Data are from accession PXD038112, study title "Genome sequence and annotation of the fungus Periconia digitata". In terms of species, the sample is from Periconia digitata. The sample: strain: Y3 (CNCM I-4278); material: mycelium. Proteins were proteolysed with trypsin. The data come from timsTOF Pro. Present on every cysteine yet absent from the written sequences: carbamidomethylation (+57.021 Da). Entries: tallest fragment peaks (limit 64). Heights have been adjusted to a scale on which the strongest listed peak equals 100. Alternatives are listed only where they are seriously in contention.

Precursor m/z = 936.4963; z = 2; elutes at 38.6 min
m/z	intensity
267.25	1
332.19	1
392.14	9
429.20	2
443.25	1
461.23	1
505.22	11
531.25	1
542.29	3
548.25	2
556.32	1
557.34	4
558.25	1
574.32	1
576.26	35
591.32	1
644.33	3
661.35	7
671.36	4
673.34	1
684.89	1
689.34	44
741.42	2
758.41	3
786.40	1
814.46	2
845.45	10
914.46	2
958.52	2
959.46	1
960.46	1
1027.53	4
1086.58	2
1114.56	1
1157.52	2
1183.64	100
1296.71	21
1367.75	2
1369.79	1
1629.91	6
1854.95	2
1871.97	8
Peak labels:
557.34	y5
758.41	y7 +SN
845.45	y8 +S
958.52	y9 +I
1086.58	y10 +Q
1183.64	y11 +P
1296.71	y12 +L
1367.75	y13 +A
814.46	y15^2 +FL
392.14	b3 +DEF
505.22	b4 +L
576.26	b5 +A
689.34	b6 +L
786.40	b7 +P
914.46	b8 +Q
1027.53	b9 +I
1114.56	b10 +S
443.25	y4-17
558.25	b5-18
661.35	a6
1871.97	parent
Top hit: DEFLALPQISSNPLATR (near certain, 99%)
Formula: C83H134N22O27
Monoisotopic mass: 1870.9789 Da
Error: -0.4 ppm
Bonds covered: 10 of 16
Protein: Calcineurin subunit B (PDIGIT_LOCUS9626, A0A9W4ULN4)
Position in protein: 44-60
Taxon: Periconia digitata
Precursor neutral mass: 1870.978 Da
Order taken from the database: D1-E2, S11-N12, P13-R17